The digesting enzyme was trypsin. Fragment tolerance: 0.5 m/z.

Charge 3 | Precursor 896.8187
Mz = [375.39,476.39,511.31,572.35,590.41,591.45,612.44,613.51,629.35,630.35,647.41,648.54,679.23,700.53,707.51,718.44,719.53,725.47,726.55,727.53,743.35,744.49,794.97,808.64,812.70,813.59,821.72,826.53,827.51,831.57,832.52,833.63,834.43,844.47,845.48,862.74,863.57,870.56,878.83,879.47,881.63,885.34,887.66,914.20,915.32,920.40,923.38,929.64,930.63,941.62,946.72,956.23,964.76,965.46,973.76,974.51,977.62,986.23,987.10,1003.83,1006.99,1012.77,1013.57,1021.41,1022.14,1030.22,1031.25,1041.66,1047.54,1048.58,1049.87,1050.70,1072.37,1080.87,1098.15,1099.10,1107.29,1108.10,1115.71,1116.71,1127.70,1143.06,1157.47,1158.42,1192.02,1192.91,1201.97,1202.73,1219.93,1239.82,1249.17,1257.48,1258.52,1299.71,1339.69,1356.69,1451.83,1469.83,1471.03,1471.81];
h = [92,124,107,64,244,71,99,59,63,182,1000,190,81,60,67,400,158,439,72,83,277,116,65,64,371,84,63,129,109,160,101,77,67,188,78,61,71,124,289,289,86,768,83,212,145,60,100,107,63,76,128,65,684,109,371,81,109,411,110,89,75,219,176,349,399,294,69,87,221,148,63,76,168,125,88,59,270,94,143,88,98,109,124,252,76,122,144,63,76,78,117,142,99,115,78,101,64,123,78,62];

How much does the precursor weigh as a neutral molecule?
Multiplying (m/z − 1.00728) by 3 gives a neutral mass of 2687.434 Da.

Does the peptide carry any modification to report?
No modifications to list.

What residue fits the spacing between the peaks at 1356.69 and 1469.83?
The step is 113.14; leucine or isoleucine (L/I) has residue mass 113.08 and matches it.

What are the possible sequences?
TALTAATLTADNIVITATDIAGNTSIR, 0.99

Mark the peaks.
647.41 -> y(6)+; 725.47 -> b(8)-H2O+; 986.23 -> b(20)++; 718.44 -> y(7)+; 812.70 -> b(17)-H2O++; 973.76 -> y(19)++; 1021.41 -> b(21)++; 1030.22 -> y(20)++; 743.35 -> b(8)+; 1107.29 -> b(23)++ or y(22)-H2O++; 590.41 -> y(5)+; 1047.54 -> y(10)+; 648.54 -> y(6)+ 13C; 844.47 -> b(9)+; 630.35 -> b(7)+; 831.57 -> y(8)+; 719.53 -> y(7)+ 13C; 1048.58 -> y(10)+ 13C; 1257.48 -> b(13)+ or b(26)++; 826.53 -> b(9)-H2O+; 1080.87 -> y(21)++; 476.39 -> y(4)+; 1157.47 -> b(24)++; 1469.83 -> b(15)+; 744.49 -> b(8)+ 13C; 511.31 -> b(6)-H2O+; 929.64 -> b(19)++; 832.52 -> y(8)+ 13C; 1356.69 -> b(14)+; 923.38 -> y(18)++; 375.39 -> y(3)+; 1098.15 -> b(23)-H2O++; 887.66 -> y(17)++; 679.23 -> b(14)++; 845.48 -> b(9)+ 13C; 1339.69 -> b(14)-NH3+; 591.45 -> y(5)+ 13C; 707.51 -> y(14)-H2O++; 572.35 -> y(5)-H2O+; 1451.83 -> b(15)-H2O+

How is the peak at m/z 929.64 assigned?
m/z 929.64, ion b(19)++, the first 19 residues (TALTAATLTADNIVITATD), charge 2+.

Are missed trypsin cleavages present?
None were missed.